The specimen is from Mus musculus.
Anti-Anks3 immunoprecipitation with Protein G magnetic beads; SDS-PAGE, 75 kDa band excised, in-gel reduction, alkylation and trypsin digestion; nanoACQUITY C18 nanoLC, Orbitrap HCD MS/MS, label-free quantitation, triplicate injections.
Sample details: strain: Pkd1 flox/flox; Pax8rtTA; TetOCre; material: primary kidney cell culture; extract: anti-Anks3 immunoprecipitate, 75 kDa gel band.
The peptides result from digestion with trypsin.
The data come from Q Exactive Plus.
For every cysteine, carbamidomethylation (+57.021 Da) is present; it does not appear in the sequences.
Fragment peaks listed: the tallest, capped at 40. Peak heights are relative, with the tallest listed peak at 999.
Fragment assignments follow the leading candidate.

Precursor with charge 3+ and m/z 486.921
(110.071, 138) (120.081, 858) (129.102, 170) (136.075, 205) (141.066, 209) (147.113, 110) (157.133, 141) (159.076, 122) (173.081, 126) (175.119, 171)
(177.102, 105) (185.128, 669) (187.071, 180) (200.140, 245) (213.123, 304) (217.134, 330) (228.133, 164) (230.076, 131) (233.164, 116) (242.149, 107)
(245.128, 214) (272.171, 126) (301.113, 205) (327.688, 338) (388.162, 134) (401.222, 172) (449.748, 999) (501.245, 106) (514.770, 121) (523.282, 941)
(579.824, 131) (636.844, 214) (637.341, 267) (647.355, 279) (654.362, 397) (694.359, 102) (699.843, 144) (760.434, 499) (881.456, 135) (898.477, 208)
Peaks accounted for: y7²⁺ = 449.748, y8²⁺ = 523.282, immonium F = 120.081, y5 = 654.362, y5²⁺ = 327.688, int. FP-CO = 217.134, y5-NH3 = 637.341, int. NI-CO = 200.140, int. FP = 245.128, y10²⁺ = 636.844, b3 = 301.113, b2 = 187.071, y6²⁺ = 401.222, y1 = 175.119, int. NI = 228.133, y7-NH3 = 881.456, y9²⁺ = 579.824, int. DN = 230.076, y2 = 272.171, a2 = 159.076, y8-NH3²⁺ = 514.770, y11²⁺ = 694.359
Ranked matches: {"ADNIFPFPERPR": "99%"}
Bonds covered: 9 of 11 | From protein: Cytoplasmic polyadenylation element-binding protein 4 (Cpeb4, Q7TN98) | Location: 368-379 | Observed mass: 1457.741 Da | Order not shown by the fragments: P8-R10